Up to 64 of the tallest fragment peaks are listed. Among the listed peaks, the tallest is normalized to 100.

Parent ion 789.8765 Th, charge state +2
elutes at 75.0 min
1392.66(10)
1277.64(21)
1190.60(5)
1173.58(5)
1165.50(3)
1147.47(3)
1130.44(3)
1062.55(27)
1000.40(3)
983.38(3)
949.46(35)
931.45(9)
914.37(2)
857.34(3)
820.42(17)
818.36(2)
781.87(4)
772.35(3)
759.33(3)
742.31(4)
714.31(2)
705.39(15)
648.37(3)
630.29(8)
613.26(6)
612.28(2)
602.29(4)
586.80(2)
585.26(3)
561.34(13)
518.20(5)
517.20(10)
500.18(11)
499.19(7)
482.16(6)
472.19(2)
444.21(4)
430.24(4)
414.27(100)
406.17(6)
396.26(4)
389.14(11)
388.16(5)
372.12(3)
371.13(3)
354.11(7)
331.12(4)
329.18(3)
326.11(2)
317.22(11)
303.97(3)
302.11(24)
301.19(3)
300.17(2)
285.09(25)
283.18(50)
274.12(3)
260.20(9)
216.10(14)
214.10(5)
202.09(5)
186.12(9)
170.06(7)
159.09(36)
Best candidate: WDSQIEDGSFPGKI - 99%
Modified residues: none
Chemical formula: C71H103N17O24
Monoisotopic mass: 1577.7362 Da
Precursor mass error: +1.4 ppm
Species: Danio rerio
Measured neutral mass: 1577.738 Da
Residues whose order the peaks leave open: K13-I14
Matched peaks: 159.09 imm(W) | 186.12 int GK | 216.10 int SQ | 260.20 y(2) | 274.12 a(2) | 283.18 int PGK | 302.11 b(2) | 317.22 y(3) | 329.18 int SQI | 331.12 int DSQ | 371.13 b(3)-18 | 389.14 b(3) | 396.26 y(4)-18 | 414.27 y(4) | 430.24 int FPGK | 444.21 int DSQI | 499.19 b(4)-18 | 500.18 b(4)-17 | 517.20 b(4) | 561.34 y(5) | 586.80 y(11)-18^2+ | 612.28 b(5)-18 | 613.26 b(5)-17 | 630.29 b(5) | 648.37 y(6) | 705.39 y(7) | 759.33 b(6) | 820.42 y(8) | 931.45 y(9)-18 | 949.46 y(9) | 1000.40 b(9)-18 | 1062.55 y(10) | 1147.47 b(10)-18 | 1173.58 y(11)-17 | 1190.60 y(11) | 1277.64 y(12) | 1392.66 y(13)

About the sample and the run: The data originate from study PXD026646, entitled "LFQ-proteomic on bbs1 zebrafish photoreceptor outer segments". This sample is of Danio rerio origin. Outer segments isolated from dissected retinae, sucrose gradient enrichment, iST kit digestion (trypsin), iRT spike-in; nanoLC C18 (M-Class) on Q Exactive HF-X, DDA top20 HCD, label-free quantification. Experimental condition: material: photoreceptor outer segments (retina); genotype: wild type sibling; time: adult, 5 months; extract: sucrose gradient enriched outer segments. Protease used: trypsin. Ions fragmented via HCD.